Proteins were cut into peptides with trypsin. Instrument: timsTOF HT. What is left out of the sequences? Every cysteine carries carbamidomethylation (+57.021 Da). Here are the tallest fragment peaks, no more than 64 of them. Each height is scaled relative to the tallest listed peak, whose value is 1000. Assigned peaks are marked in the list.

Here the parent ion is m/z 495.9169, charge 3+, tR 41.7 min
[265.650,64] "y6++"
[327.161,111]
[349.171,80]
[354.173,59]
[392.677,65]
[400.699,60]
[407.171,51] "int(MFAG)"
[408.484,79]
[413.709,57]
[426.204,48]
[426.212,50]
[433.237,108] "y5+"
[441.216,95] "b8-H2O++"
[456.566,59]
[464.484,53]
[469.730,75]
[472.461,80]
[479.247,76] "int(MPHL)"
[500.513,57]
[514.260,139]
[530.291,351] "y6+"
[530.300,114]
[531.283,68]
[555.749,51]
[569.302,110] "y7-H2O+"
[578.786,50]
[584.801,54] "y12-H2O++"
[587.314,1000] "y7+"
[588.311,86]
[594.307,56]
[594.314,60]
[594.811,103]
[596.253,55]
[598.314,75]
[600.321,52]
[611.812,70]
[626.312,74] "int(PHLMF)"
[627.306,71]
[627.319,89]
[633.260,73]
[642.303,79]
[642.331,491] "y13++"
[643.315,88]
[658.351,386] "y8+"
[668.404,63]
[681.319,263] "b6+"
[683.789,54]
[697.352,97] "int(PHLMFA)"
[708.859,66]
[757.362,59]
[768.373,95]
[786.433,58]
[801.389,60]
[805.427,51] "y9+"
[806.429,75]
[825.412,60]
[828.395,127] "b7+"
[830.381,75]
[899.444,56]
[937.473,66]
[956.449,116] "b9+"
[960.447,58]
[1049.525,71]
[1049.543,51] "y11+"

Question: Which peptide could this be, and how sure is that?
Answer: AMPHLMFAGPAGTGK, 99%

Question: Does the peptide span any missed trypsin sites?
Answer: It has none.